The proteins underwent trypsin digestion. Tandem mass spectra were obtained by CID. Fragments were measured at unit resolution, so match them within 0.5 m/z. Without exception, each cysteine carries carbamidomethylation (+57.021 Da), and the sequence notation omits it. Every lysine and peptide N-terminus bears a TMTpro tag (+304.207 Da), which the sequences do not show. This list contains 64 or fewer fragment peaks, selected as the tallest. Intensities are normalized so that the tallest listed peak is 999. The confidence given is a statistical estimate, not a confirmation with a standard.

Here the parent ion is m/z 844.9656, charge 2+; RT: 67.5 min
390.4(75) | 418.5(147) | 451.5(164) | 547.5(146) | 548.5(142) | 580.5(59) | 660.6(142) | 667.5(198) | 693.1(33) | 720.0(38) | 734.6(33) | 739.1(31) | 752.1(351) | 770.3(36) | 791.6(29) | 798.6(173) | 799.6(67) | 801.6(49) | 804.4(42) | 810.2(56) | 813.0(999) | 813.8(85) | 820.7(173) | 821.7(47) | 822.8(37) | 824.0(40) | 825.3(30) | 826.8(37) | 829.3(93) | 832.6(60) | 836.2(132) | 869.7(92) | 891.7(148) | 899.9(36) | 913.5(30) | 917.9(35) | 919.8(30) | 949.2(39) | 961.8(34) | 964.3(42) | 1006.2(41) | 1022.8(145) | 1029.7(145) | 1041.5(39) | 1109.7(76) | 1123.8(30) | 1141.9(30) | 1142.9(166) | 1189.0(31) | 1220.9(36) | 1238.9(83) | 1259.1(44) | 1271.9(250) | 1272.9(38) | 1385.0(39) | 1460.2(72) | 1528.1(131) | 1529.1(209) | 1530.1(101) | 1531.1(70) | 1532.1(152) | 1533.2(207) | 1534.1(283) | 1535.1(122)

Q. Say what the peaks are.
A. 1271.9 y8+, 667.5 y3+, 820.7 b4+, 798.6 y4+, 1142.9 y7+, 451.5 y1+, 891.7 b5+, 418.5 b1+, 547.5 b2+, 1029.7 y6+, 1022.8 b6+, 660.6 b3+, 836.2 precursor-H2O++, 869.7 y5+, 1238.9 b8+, 1109.7 b7+, 390.4 a1+, 799.6 y4+ isotope, 580.5 y2+, 821.7 b4+ isotope, 1272.9 y8+ isotope

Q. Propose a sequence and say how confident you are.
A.
1) IELCAMSEK | very strong, 99%

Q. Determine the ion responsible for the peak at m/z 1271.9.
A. The ion y8+ accounts for m/z 1271.9: the last 8 residues (ELCAMSEK), charge 1+.